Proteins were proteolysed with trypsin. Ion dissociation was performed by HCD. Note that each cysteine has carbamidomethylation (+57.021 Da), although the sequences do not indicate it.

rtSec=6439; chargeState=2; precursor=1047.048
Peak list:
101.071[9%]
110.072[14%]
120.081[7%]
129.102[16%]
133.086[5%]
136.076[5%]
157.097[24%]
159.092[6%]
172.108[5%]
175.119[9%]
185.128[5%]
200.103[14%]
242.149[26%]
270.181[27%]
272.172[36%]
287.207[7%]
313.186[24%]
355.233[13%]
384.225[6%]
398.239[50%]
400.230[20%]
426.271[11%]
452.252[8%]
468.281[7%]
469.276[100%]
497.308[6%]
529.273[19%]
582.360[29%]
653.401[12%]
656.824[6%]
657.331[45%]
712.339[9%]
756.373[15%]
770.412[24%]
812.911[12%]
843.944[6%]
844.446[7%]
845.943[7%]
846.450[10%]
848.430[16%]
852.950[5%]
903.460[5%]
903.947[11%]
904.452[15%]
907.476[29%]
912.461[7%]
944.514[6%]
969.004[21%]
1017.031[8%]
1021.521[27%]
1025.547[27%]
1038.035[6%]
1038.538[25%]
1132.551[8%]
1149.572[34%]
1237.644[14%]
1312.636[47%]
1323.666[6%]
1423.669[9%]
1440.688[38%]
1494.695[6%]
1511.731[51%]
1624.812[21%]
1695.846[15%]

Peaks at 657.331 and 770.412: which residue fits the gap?
The separation is 113.081, consistent with leucine or isoleucine (L/I) at residue mass 113.084.

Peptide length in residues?
The peptide is 17 residues long.

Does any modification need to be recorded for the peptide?
Yes, it has carbamylation on the N-terminus.

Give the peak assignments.
immonium Q	101.071
immonium H	110.072
a1	129.102
immonium Y	136.076
b1	157.097
internal QA-CO	172.108
y1	175.119
internal AL	185.128
internal QA	200.103
internal LQ	242.149
b2	270.181
y2	272.172
internal LQA	313.186
internal QALA	384.225
b3	398.239
y3	400.230
internal LQAL	426.271
b4-NH3	452.252
b4	469.276
y4	529.273
b5	582.360
b6	653.401
y10++	656.824
y5	657.331
y11-NH3++	712.339
y12++	756.373
y6	770.412
y13++	812.911
y14++	848.430
y15-H2O++	903.460
y15-NH3++	903.947
y15-NH3++ isotope	904.452
y7	907.476
y15++	912.461
b8	944.514
y16++	969.004
y8	1021.521
precursor-H2O++	1038.035
precursor-NH3++	1038.538
y9-NH3	1132.551
y9	1149.572
y10	1312.636
b11	1323.666
y11-NH3	1423.669
y11	1440.688
y12-NH3	1494.695
y12	1511.731
y13	1624.812
y14	1695.846

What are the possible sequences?
(+43.01)-LLQALAQYQNHLQEQPR
Probability: 99%
Runners-up: none close

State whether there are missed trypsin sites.
No missed cleavages.

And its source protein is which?
Myb-binding protein 1A (MYBBP1A, Q9BQG0), residues 162 to 178.

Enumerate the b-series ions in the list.
b1, b2, b3, b4, b5, b6, b8 and b11.

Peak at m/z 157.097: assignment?
That's b1 at m/z 157.097, in other words the first residue (L), charge 1+.